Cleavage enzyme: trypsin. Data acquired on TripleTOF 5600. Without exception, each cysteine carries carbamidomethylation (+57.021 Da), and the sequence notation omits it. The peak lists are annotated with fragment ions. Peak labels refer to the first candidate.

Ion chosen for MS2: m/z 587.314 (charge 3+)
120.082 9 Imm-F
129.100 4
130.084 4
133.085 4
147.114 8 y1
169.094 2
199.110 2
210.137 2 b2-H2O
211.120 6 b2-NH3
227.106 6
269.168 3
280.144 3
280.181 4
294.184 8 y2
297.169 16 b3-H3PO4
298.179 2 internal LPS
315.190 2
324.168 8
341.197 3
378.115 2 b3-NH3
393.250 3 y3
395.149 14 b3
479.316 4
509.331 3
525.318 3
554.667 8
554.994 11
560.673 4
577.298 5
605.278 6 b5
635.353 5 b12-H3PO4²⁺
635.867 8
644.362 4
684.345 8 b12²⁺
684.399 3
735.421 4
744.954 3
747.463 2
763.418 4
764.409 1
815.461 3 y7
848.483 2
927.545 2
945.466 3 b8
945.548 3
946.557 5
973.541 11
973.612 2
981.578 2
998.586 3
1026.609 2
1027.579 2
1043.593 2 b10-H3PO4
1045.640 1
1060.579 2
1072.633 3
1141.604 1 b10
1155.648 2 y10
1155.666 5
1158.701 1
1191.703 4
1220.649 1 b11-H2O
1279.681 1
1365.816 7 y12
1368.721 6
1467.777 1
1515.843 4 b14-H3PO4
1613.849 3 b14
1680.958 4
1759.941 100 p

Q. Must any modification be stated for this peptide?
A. Yep: phosphorylation on S3.

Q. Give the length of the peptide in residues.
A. 15 residues in total.

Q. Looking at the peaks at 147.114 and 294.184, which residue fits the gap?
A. Subtraction gives 147.070, which matches the residue mass of phenylalanine (F) (147.068).

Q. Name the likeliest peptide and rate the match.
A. ARS[Phospho]PLPSRPVPEVFK (prob. 0.98)

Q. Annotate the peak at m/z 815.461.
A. At m/z 815.461: y7, corresponding to the last 7 residues (PVPEVFK), charge 1+.

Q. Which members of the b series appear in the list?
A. b3, b5, b8, b10, b12 and b14.